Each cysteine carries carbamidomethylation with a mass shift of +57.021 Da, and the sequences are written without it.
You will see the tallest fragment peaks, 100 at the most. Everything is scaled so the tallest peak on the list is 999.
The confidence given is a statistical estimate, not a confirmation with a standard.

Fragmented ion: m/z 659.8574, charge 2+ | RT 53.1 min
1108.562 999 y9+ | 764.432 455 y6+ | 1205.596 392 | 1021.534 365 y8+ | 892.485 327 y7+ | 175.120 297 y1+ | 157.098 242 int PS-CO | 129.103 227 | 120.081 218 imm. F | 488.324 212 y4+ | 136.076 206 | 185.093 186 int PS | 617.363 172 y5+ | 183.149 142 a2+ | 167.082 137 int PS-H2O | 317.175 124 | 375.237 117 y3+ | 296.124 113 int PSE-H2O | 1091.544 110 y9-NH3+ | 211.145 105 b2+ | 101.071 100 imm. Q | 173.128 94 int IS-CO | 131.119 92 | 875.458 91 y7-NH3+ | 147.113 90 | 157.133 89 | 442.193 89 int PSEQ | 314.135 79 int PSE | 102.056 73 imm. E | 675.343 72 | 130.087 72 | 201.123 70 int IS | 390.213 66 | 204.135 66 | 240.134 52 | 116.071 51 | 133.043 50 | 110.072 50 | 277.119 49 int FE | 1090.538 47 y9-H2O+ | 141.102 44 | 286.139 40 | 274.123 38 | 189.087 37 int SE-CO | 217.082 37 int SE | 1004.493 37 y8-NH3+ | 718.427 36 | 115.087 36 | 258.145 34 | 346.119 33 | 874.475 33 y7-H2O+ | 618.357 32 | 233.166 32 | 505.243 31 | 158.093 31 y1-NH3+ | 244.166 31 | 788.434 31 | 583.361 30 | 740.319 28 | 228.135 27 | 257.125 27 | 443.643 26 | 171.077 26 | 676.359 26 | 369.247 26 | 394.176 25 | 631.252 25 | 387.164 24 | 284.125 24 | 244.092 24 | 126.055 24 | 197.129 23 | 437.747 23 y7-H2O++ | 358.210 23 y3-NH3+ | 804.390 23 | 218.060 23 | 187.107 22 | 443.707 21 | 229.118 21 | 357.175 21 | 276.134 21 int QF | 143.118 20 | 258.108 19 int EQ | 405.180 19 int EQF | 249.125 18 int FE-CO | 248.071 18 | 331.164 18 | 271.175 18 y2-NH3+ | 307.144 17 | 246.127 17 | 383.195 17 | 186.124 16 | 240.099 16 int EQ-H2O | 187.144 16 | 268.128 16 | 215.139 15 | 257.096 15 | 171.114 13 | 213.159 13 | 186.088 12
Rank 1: IPSEQFEISLR
How sure: confident, 99%
Competing matches: none close
Modified residues: none
Formula: C59H95N15O19
Theoretical neutral mass: 1317.6929 Da
Error: +5.6 ppm
Bonds covered: 8 of 10
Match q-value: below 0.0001
Observed mass: 1317.700 Da
Order not fixed by the main ion series: I1-P2, S9-L10

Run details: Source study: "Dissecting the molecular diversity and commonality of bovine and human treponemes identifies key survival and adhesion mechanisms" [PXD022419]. Sample details: material: cell pellet. Digestion: trypsin. The instrument in this experiment was Q Exactive.